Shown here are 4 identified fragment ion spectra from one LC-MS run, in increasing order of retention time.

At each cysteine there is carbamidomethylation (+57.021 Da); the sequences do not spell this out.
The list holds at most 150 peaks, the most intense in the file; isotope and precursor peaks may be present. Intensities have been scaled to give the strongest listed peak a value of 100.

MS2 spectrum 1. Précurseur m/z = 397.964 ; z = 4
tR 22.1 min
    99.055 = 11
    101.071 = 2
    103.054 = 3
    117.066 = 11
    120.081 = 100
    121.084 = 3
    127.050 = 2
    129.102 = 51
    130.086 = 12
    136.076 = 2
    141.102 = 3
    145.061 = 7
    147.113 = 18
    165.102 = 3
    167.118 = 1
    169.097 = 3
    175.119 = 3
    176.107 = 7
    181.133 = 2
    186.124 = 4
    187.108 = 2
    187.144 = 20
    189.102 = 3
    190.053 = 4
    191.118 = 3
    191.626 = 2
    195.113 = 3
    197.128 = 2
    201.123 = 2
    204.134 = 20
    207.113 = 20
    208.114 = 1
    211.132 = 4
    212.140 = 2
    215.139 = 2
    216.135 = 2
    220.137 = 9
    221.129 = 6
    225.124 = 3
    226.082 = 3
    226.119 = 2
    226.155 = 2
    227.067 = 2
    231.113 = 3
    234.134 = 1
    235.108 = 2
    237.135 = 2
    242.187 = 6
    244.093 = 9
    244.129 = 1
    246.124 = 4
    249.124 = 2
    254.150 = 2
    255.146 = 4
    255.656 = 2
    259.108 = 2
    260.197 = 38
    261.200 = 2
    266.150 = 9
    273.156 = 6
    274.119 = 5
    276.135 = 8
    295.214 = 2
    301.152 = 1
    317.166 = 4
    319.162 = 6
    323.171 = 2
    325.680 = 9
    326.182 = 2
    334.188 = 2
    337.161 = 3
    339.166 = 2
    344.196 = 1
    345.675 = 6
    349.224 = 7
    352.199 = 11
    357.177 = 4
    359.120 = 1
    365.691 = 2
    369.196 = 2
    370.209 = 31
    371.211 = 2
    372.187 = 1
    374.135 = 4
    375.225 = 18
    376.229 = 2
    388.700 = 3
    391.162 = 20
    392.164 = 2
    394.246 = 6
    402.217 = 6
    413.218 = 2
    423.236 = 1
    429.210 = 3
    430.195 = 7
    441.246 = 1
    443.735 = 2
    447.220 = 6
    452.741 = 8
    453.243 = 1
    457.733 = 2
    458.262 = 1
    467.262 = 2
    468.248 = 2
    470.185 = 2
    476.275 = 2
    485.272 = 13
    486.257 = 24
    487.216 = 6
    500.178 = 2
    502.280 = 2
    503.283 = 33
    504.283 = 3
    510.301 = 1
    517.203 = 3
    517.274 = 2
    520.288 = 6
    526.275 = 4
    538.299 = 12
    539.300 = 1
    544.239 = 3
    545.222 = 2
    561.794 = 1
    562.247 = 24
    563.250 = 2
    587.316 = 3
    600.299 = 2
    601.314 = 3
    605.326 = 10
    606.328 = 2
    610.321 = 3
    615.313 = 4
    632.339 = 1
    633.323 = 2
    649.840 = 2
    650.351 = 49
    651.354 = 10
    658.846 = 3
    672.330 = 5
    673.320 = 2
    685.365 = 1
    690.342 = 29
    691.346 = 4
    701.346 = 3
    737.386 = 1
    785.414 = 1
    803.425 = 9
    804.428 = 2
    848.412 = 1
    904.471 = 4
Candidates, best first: {"GSKPPAFTLKDQDGK": "99%"}
Elemental formula: C70H113N19O23
Monoisotopic mass: 1587.8257 Da
Intensity explained: 58%
Measured neutral mass: 1587.827 Da
What each peak is: immonium F = 120.081; y1-H2O = 129.102; b4 = 370.209; y6 = 690.342; y5 = 562.247; internal TL-CO = 187.144; y2 = 204.134; y1 = 147.113; internal LKDQ = 485.272; b6 = 538.299; y1-NH3 = 130.086; b4-H2O = 352.199; a2 = 117.066; internal DQ = 244.093; y7 = 803.425; internal PPA = 266.150; y8(2+) = 452.741; y4-NH3 = 430.195; b2 = 145.061; y4 = 447.220; internal KPPA = 394.246; y7(2+) = 402.217; internal LK = 242.187; y6(2+) = 345.675; internal KDQD = 487.216; b3 = 273.156; internal FT-CO = 221.129; y3 = 319.162; b6-H2O = 520.288; y6-H2O = 672.330; y8 = 904.471; y6+i = 691.346; b3-H2O = 255.146; y9(2+) = 526.275; y2-H2O = 186.124; y11(2+) = 610.321; y4-H2O = 429.210; y11-H2O(2+) = 601.314; y12(2+) = 658.846; immonium F+i = 121.084; y6-NH3(2+) = 337.161; internal PA-CO = 141.102; internal PA = 169.097; internal PP = 195.113; y5-H2O = 544.239; internal FT-H2O = 231.113; internal FT = 249.124; y5+i = 563.250; y6-NH3 = 673.320; y2-NH3 = 187.108; internal PPAF = 413.218; internal TL-H2O = 197.128; b5 = 467.262; b4+i = 371.211; b2-H2O = 127.050; internal TL = 215.139; y5-NH3 = 545.222; internal SK = 216.135; y12-H2O(2+) = 649.840; y9-H2O(2+) = 517.274; immonium Q = 101.071; y8-H2O(2+) = 443.735; internal KP = 226.155; y7+i = 804.428; internal KDQ = 372.187; internal DQD = 359.120; internal TLKD = 458.262; b5(2+) = 234.134; y7-H2O = 785.414; a6 = 510.301; b9-H2O(2+) = 441.246; y10(2+) = 561.794; y8(2+)+i = 453.243; internal PP-CO = 167.118; b6+i = 539.300; internal KD = 244.129; y3-H2O = 301.152; b7 = 685.365
Looks chimeric with: GSFQDLK (2+, m/z 397.71): y2 = 260.197; y3 = 375.225; y4 = 503.283; y5 = 650.351; y6 = 737.386

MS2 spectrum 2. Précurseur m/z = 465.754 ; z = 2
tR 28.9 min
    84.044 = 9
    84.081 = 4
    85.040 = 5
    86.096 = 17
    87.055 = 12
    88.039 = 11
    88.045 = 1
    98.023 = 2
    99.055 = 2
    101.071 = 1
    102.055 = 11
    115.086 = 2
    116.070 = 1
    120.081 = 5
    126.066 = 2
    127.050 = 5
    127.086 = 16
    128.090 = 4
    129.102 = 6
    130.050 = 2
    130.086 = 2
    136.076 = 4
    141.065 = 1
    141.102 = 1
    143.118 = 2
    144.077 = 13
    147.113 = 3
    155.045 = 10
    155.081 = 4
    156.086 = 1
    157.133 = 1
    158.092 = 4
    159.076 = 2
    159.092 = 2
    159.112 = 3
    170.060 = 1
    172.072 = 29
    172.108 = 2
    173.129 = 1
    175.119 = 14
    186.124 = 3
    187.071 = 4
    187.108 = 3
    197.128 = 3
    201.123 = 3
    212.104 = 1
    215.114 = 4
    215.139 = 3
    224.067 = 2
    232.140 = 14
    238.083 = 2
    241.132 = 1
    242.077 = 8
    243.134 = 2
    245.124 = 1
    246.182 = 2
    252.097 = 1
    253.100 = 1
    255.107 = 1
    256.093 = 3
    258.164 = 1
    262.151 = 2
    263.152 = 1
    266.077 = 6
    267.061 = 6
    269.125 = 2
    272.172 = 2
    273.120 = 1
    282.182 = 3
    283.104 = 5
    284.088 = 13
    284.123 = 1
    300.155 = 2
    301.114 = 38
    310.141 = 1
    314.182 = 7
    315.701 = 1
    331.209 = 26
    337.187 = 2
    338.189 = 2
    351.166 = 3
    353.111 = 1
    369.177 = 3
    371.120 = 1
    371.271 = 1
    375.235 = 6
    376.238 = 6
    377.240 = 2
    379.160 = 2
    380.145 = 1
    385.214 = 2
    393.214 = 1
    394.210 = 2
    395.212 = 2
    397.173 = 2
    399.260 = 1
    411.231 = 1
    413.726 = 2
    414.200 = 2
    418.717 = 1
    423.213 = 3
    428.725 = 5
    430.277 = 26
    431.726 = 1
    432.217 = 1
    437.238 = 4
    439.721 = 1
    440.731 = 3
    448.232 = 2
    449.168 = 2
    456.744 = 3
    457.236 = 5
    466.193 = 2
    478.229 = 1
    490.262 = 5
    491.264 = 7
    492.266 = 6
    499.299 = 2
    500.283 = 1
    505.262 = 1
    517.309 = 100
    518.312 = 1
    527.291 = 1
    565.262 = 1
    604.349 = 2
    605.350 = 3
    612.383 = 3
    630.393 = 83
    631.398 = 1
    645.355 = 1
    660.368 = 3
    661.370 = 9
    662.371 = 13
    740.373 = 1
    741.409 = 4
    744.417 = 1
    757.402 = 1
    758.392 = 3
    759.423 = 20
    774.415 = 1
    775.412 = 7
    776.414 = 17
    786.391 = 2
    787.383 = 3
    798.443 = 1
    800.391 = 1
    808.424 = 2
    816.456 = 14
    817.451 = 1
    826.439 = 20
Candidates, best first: {"NGELSVVGR": "99%"}
Elemental formula: C38H67N13O14
Monoisotopic mass: 929.4930 Da
Intensity explained: 58%
Measured neutral mass: 929.493 Da
What each peak is: y5 = 517.309; y6 = 630.393; b3 = 301.114; b2 = 172.072; y4 = 430.277; y3 = 331.209; immonium L/I = 86.096; y2 = 232.140; y8 = 816.456; y1 = 175.119; a2 = 144.077; b3-NH3 = 284.088; a1 = 87.055; immonium E = 102.055; b2-NH3 = 155.045; immonium E-H2O = 84.044; y3-NH3 = 314.182; p-NH3(2+) = 457.236; b3-H2O = 283.104; y2-NH3 = 215.114; internal GE = 187.071; y1-NH3 = 158.092; y6-H2O = 612.383; internal SV-CO = 159.112; p-H2O(2+) = 456.744; internal SV = 187.108; internal LS = 201.123; internal EL-CO = 215.139; y5-H2O = 499.299; internal GE-CO = 159.076; internal EL = 243.134; b4 = 414.200; b4-NH3 = 397.173; internal GEL = 300.155; y6(2+) = 315.701; internal LS-CO = 173.129; y5+i = 518.312; a3 = 273.120; y5-NH3 = 500.283; y6+i = 631.398; internal LSVV = 399.260; y8-H2O = 798.443

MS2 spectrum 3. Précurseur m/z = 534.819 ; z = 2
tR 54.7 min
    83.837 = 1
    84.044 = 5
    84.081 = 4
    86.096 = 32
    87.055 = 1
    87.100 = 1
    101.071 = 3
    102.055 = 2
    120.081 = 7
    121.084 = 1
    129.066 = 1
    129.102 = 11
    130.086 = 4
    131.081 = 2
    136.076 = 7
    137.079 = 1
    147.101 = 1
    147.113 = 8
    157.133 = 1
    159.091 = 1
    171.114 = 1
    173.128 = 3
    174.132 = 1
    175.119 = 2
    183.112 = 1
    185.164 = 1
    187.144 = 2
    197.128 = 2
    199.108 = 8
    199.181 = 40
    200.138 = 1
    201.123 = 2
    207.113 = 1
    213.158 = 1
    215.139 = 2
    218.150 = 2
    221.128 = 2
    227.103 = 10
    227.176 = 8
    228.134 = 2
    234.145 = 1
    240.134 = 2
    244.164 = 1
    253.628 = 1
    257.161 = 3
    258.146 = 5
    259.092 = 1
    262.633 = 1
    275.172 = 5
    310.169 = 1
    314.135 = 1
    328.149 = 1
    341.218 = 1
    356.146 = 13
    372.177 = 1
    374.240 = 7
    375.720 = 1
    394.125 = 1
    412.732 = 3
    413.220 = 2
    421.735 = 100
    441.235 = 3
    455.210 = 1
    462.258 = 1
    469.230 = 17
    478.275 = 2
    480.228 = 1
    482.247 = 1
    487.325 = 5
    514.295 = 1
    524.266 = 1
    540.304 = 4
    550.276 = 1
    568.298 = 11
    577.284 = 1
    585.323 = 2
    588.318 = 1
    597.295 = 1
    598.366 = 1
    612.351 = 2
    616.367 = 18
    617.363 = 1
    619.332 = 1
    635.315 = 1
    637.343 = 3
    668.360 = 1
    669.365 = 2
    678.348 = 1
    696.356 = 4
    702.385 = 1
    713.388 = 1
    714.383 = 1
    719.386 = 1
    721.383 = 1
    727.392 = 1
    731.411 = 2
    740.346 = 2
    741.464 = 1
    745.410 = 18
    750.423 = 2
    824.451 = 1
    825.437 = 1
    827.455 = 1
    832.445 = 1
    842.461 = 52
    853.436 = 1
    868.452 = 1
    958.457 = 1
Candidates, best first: {"LLPEEIVQK": "99%"}
Elemental formula: C49H85N11O15
Monoisotopic mass: 1067.6227 Da
Intensity explained: 80%
Measured neutral mass: 1067.623 Da
What each peak is: y7(2+) = 421.735; y7 = 842.461; a2 = 199.181; immonium L/I = 86.096; y6 = 745.410; y5 = 616.367; internal LPEE = 469.230; internal PEE = 356.146; internal PEEIV = 568.298; y1-H2O = 129.102; internal PE = 227.103; b2 = 227.176; y1 = 147.113; internal PE-CO = 199.108; y3 = 374.240; y2 = 275.172; y4 = 487.325; y2-NH3 = 258.146; immonium E-H2O = 84.044; internal PEEIVQ = 696.356; y1-NH3 = 130.086; immonium K-NH3 = 84.081; y2-H2O = 257.161; immonium Q = 101.071; y7-H2O(2+) = 412.732; internal VQ = 228.134; y8(2+) = 478.275; immonium E = 102.055; y7-NH3(2+) = 413.220; y4(2+) = 244.164; internal EE = 259.092; internal EEI = 372.177; y7-H2O = 824.451; internal VQ-CO = 200.138; internal IVQ = 341.218; internal IV-CO = 185.164; immonium L/I+i = 87.100; internal IV = 213.158; y7-NH3 = 825.437

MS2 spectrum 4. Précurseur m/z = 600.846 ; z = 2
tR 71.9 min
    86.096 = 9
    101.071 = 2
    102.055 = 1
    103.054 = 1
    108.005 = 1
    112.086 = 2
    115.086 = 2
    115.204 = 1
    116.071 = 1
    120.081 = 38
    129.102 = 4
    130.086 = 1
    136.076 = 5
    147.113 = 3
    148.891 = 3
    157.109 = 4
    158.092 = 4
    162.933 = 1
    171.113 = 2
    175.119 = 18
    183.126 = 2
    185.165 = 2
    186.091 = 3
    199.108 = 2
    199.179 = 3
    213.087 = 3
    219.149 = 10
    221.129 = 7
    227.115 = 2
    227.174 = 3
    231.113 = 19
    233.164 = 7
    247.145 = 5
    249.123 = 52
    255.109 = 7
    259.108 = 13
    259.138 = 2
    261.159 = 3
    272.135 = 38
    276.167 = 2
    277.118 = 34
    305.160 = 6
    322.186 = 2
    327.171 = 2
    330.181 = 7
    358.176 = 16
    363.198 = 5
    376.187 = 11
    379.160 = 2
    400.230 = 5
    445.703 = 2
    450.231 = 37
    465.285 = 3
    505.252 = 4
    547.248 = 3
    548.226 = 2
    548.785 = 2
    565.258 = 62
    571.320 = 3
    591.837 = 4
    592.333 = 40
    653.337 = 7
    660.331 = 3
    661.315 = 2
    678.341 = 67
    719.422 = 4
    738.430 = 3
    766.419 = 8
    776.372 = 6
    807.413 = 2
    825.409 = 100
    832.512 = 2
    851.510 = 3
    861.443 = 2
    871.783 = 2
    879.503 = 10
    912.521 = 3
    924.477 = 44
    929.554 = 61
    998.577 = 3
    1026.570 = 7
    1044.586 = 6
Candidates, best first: {"RDPLGNLIFR": "99%"}
Elemental formula: C54H89N17O14
Monoisotopic mass: 1199.6775 Da
Intensity explained: 33%
Measured neutral mass: 1199.677 Da
What each peak is: y8 = 929.554; p-NH3(2+) = 592.333; b2 = 272.135; immonium F = 120.081; y1 = 175.119; b8 = 879.503; immonium L/I = 86.096; b7 = 766.419; b2-NH3 = 255.109; b9 = 1026.570; b6 = 653.337; y2-NH3 = 305.160; y9 = 1044.586; p-H2O(2+) = 591.837; y6 = 719.422; y1-NH3 = 158.092; y1-H2O = 157.109; a7 = 738.430; a9 = 998.577; a8 = 851.510; y8(2+) = 465.285; y8-NH3 = 912.521; y2 = 322.186; immonium R-NH3 = 112.086; y7 = 832.512; b6(2+) = 327.171
Looks chimeric with: EFVFLDSSTR (2+, m/z 600.80): y2 = 276.167; b2 = 277.118; y3 = 363.198; b3 = 376.187; y4 = 450.231; y5 = 565.258; y6 = 678.341; y7 = 825.409; y8 = 924.477

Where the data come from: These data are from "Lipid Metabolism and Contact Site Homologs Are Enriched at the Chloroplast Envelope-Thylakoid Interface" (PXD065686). The specimen is from Lathyrus oleraceus. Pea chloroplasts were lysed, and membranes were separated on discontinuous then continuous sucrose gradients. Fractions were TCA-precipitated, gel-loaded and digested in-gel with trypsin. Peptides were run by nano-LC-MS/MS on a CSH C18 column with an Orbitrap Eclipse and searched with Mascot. The sample: material: chloroplast membrane fraction; extract: sucrose gradient membrane fraction, in-gel tryptic digest. The digesting enzyme was trypsin. The mass spectrometer was Orbitrap Eclipse.